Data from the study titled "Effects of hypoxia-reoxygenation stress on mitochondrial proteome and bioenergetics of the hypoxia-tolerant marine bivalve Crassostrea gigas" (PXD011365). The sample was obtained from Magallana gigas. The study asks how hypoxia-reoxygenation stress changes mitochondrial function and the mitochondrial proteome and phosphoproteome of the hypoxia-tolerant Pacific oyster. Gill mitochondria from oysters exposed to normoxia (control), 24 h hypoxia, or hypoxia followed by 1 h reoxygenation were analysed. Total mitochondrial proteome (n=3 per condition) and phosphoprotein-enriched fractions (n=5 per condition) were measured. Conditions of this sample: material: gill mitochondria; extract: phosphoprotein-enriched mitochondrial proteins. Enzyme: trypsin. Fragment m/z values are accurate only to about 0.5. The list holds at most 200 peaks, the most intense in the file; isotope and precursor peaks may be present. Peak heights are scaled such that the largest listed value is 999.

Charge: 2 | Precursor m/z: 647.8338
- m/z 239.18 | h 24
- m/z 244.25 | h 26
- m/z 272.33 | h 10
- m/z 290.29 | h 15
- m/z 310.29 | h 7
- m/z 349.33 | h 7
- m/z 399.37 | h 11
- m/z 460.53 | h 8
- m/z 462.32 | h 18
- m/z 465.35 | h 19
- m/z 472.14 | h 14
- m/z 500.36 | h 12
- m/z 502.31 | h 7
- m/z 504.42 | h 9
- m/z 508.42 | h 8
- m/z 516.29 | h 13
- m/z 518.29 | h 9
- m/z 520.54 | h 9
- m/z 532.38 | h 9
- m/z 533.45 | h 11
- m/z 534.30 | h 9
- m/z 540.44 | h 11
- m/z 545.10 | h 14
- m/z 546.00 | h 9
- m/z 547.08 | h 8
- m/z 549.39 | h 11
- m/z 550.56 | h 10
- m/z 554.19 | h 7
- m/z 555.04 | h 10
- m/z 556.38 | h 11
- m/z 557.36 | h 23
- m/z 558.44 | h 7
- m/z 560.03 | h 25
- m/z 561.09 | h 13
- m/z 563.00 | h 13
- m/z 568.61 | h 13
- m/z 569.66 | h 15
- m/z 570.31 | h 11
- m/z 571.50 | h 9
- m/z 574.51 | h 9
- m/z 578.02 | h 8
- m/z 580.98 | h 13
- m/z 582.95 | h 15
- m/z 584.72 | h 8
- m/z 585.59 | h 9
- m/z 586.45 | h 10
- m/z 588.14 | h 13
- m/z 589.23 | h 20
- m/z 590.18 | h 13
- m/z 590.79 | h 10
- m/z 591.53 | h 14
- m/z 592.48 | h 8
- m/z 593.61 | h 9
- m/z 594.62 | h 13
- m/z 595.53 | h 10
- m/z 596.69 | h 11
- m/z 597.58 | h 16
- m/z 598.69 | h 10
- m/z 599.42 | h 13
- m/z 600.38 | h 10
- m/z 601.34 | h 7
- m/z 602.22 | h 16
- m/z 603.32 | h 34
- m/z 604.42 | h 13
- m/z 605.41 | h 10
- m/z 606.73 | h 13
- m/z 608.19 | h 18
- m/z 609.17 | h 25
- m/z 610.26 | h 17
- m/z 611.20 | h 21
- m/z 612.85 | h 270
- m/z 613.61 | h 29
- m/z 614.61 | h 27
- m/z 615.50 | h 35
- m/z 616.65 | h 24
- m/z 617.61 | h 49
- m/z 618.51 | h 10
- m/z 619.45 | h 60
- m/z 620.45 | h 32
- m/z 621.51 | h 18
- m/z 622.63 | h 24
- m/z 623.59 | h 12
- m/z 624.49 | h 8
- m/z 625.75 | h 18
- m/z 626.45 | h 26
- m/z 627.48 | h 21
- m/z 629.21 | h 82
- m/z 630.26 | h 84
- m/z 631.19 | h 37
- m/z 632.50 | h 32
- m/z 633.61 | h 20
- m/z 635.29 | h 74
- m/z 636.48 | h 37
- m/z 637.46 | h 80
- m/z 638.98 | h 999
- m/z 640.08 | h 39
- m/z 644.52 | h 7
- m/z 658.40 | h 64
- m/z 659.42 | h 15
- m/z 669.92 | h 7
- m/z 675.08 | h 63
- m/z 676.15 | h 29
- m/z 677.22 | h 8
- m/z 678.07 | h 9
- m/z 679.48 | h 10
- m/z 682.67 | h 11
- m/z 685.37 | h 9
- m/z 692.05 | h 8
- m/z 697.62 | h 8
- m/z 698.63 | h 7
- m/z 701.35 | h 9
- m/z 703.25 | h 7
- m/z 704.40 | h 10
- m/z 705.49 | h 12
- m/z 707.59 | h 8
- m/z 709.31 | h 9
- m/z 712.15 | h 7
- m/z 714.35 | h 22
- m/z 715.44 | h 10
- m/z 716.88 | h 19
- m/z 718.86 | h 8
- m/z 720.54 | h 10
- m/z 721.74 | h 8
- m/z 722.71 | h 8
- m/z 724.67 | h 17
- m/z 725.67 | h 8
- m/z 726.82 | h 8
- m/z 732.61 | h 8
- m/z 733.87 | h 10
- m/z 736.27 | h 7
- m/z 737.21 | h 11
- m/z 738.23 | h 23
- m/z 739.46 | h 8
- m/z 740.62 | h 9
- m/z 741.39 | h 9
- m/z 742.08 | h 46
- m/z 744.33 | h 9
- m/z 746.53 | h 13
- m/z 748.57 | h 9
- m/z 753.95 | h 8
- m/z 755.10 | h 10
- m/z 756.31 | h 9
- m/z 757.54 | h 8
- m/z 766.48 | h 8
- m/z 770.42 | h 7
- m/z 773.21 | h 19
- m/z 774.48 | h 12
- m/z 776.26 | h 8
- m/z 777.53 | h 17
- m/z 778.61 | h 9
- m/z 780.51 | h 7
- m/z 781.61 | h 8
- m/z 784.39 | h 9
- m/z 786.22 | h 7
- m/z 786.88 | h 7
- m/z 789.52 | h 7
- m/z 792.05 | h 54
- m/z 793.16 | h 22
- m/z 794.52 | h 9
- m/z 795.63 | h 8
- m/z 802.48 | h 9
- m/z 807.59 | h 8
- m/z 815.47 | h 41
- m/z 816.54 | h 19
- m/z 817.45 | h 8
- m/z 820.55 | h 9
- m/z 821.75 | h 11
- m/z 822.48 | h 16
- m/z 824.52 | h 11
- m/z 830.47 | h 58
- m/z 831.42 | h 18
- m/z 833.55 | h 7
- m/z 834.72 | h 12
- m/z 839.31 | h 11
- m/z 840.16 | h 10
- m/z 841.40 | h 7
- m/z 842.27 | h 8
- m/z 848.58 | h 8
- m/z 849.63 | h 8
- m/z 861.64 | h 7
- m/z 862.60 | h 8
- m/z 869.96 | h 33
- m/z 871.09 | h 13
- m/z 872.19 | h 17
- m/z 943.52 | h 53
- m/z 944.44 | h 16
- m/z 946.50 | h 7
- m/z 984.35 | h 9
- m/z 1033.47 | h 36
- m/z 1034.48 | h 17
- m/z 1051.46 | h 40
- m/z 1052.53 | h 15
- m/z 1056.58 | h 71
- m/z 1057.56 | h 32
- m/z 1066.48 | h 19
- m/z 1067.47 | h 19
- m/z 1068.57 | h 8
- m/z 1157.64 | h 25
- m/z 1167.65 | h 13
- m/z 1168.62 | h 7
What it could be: {"HTLLGDTPSEPK": "99%"}
Chemical formula: C56H91N15O20
Monoisotopic mass: 1293.6565 Da
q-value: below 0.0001
Observed mass: 1293.653 Da
Residues the ladder does not order: G5-D6, P8-E10, P11-K12
Explained peaks: 244.25: y2 +PK, 557.36: y5 +PSE, 658.40: y6 +T, 830.47: y8 +GD, 943.52: y9 +L, 1056.58: y10 +L, 1157.64: y11 +T, 239.18: b2 +HT, 637.46: b6, 1051.46: b10, 619.45: b6-H2O, 1033.47: b10-H2O, 638.98: precursor-H2O++, 558.44: y5 M+1, 620.45: b6-H2O M+1, 659.42: y6 M+1, 831.42: y8 M+1, 944.44: y9 M+1, 1034.48: b10-H2O M+1, 1052.53: b10 M+1, 1057.56: y10 M+1